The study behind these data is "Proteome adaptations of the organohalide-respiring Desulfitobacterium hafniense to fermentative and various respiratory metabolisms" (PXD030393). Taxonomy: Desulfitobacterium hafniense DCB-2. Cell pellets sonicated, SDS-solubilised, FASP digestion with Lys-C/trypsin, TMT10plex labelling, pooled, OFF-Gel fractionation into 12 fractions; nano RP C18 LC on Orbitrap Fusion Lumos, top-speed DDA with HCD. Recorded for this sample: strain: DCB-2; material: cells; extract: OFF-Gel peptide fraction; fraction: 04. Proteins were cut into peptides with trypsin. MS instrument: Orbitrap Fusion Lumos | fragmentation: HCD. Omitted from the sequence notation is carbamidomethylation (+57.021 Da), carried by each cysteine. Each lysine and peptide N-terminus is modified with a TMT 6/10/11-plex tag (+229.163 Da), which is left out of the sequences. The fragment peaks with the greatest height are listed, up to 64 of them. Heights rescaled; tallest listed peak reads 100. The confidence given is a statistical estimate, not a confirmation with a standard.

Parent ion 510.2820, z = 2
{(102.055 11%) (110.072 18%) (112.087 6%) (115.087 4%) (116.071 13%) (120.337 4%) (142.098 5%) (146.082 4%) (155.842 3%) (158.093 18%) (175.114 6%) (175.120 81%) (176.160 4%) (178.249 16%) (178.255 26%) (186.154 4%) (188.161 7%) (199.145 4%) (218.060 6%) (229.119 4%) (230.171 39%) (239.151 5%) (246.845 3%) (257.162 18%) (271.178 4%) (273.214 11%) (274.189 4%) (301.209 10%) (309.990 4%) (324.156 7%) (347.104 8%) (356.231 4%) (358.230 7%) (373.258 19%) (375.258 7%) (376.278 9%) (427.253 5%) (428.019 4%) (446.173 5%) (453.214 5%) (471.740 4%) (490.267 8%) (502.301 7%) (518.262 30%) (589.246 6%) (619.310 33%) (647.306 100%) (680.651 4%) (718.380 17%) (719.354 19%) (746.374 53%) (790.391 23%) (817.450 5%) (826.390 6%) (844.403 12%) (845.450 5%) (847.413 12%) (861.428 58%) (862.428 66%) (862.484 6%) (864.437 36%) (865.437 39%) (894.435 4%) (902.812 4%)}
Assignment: AGCEVVR (0.99)
Mods: only the fixed ones | Error: +6.1 ppm | Share of listed intensity explained: 54% | Cleavages seen: 6 of 6 | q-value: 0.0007 | Protein match: 4-hydroxy-3-methylbut-2-en-1-yl diphosphate synthase (flavodoxin) (ispG, B8FR29) | Protein's organism: Desulfitobacterium hafniense | Precursor neutral mass: 1018.549 Da | Order taken from the database: none
Peak assignments:
b4	647.306
y1	175.120
b5	746.374
intact tag	230.171
a4	619.310
b3	518.262
y3	373.258
y6	719.354
y2-NH3	257.162
y1-NH3	158.093
a5	718.380
a1	273.214
imm. E	102.055
b1	301.209
GCE internal	347.104
a3	490.267
b2	358.230
y4	502.301
imm. R-NH3	112.087
GC internal	218.060
b6	845.450
a6	817.450
GCEV internal	446.173
y3-NH3	356.231
y2	274.189
EV internal	229.119
VV internal	199.145